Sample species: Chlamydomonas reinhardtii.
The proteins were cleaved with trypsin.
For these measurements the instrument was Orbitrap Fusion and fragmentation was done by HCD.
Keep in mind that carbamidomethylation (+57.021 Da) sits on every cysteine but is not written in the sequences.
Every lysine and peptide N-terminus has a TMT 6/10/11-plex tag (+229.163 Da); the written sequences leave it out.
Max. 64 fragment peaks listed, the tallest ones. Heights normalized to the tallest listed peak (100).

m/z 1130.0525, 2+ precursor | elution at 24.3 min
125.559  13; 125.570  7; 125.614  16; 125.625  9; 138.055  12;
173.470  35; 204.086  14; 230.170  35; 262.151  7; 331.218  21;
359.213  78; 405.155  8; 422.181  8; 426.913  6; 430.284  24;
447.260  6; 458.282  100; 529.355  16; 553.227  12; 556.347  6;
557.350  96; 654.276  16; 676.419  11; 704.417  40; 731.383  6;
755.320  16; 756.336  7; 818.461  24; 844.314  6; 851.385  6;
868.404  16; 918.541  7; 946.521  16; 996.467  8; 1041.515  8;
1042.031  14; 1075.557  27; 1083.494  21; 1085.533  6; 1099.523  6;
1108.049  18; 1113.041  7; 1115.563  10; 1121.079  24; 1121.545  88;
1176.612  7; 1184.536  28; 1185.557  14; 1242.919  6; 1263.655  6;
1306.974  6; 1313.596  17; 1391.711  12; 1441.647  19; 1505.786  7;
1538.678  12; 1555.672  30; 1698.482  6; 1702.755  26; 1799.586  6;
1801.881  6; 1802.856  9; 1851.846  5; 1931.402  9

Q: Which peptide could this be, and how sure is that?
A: EVVFNQETSQLTTMCSR
Chance of being right: 0.99

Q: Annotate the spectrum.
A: 230.170 tag ion, 262.151 y2, 331.218 a1, 359.213 b1, 405.155 y3-NH3, 422.181 y3, 430.284 a2, 458.282 b2, 529.355 a3, 553.227 y4, 557.350 b3, 654.276 y5, 704.417 b4, 755.320 y6, 818.461 b5, 851.385 y7-NH3, 868.404 y7, 946.521 b6, 996.467 y8, 1075.557 b7, 1083.494 y9, 1121.545 prec-NH3++, 1176.612 b8, 1184.536 y10, 1263.655 b9, 1313.596 y11, 1391.711 b10, 1441.647 y12, 1538.678 y13-NH3, 1555.672 y13, 1702.755 y14

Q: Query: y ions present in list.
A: y2, y3, y4, y5, y6, y7, y8, y9, y10, y11, y12, y13 and y14.

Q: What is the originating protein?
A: Ion transport domain-containing protein (CHLRE_10g434600v5, A0A2K3DA34), residues 616 to 632.

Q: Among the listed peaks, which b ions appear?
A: b1, b2, b3, b4, b5, b6, b7, b8, b9 and b10.

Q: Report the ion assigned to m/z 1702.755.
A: Ion: y14. m/z: 1702.755. Corresponds to the last 14 residues (FNQETSQLTTMCSR), charge 1+.